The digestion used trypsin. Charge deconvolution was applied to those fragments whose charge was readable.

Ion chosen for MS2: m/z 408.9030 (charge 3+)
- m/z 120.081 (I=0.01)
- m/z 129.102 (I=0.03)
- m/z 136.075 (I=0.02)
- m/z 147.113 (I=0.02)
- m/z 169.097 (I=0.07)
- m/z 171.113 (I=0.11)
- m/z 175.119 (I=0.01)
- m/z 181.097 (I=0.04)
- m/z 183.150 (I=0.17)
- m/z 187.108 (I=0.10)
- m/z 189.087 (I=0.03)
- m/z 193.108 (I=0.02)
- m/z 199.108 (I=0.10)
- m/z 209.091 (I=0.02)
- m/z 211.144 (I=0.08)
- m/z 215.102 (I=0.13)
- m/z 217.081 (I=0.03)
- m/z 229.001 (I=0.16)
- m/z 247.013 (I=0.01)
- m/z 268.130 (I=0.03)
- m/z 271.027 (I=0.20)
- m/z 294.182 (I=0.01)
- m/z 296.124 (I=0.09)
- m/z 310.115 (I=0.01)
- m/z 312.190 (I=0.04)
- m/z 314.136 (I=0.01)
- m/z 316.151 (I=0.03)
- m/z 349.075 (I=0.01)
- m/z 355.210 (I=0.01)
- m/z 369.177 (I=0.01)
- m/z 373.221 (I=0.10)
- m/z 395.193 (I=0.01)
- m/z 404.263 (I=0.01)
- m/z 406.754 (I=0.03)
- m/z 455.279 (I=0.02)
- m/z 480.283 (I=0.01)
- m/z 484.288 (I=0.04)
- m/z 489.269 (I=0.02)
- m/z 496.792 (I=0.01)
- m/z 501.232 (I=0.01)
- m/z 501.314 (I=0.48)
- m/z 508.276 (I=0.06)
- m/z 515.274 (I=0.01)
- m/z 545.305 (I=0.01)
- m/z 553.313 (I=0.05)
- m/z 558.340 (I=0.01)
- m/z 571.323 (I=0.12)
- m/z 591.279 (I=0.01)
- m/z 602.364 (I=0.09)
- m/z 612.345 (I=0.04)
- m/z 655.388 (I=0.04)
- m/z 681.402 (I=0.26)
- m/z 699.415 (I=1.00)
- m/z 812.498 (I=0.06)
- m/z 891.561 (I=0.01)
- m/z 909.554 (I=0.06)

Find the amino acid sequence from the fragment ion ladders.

Converting the precursor at m/z 408.9030 (3+) to neutral mass gives 1223.687 Da.

The y ladder begins at 19.018 (water plus a proton) and is read from the C-terminus:
y1 147.113: +128.095 = K
y3 404.263: +257.150 = a gap (could be E + K, or R + T, in either order)
y4 501.314: +97.051 = P
y5 602.364: +101.050 = T
y6 699.415: +97.051 = P
y7 812.498: +113.083 = L/I
y8 909.554: +97.056 = P
Between the last y ion and the whole peptide (MH+): 315.14 = a gap (could be E + W, in either order)

b ions: N-terminus first, starting mass one proton (1.007):
b2 215.102: +214.095 = a gap (could be D + V, in either order)
b3 316.151: +101.049 = T

Putting the steps together: (214.095 Da)TPLPTP(257.150 Da)K. This is not a full sequence. L is written for L/I.

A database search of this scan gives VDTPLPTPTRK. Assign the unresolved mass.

VD weighs 214.095, for the gap of 214.095.
TR weighs 257.149, for the gap of 257.150.
Calculated mass 1223.687 Da; observed 1223.687 Da.

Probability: 99%
Peaks accounted for:
  147.11 y1
  404.26 y3
  501.31 y4
  602.36 y5
  699.42 y6
  812.50 y7
  406.75 y7²⁺
  909.55 y8
  455.28 y8²⁺
  215.10 b2
  316.15 b3
  129.10 y1-H2O
  484.29 y4-NH3
  681.40 y6-H2O
  395.19 b4-H2O
  508.28 b5-H2O
  187.11 a2
  171.11 int. TP-CO
  181.10 int. TP-H2O
  183.15 int. PL-CO
  189.09 int. DT-CO
  199.11 int. TP
  211.14 int. PL
  217.08 int. DT
  294.18 int. TPL-H2O
  296.12 int. DTP-H2O
  312.19 int. TPL
  314.14 int. DTP
  355.21 int. PTR
  553.31 int. PTPTR